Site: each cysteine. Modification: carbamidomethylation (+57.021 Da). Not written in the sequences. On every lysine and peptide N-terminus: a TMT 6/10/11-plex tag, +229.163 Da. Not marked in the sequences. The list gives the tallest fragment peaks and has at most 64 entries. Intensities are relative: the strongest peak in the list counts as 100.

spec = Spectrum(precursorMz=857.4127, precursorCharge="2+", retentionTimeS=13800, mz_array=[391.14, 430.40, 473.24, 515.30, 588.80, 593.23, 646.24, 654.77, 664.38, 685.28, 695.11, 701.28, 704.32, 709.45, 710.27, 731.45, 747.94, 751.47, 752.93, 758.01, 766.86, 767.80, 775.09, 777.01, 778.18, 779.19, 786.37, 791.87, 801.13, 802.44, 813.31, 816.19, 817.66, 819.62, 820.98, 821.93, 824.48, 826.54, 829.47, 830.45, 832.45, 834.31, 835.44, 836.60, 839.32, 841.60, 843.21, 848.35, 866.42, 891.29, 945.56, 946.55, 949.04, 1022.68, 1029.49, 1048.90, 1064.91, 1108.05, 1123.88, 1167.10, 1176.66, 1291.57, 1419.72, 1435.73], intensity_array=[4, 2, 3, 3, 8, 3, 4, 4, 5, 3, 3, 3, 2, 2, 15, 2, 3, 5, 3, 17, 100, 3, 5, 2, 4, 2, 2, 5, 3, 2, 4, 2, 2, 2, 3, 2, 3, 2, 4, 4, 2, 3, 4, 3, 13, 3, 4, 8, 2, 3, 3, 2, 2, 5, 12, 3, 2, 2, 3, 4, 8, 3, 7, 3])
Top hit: VTYASDYFDQLY
Confidence: confident, 99%
Mods: only the fixed ones | Formula: C78[13C]4H113N14[15N]O25 | Precursor error: -1.6 ppm | Bonds covered: 8 of 11 | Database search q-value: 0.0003 | Precursor neutral mass: 1712.811 Da | Order not fixed by the main ion series: V1-T2, Y3-A4, L11-Y12
Matched peaks: {"b2": 430.40, "b4": 664.38, "y5": 685.28, "b5": 751.47, "b6": 866.42, "b7": 1029.49, "b8": 1176.66, "b9": 1291.57, "b10": 1419.72}

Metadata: This one is from Rattus norvegicus. Experimental condition: strain: Han Wistar (RjHan:WI); time: 12 weeks on diet; diet: CDAA and CSAA animals mixed in one TMT plex. The peptides result from digestion with trypsin. Note that the data were acquired on Orbitrap Fusion Lumos with CID fragmentation. Fragment masses are of low resolution, good to about 0.5 m/z.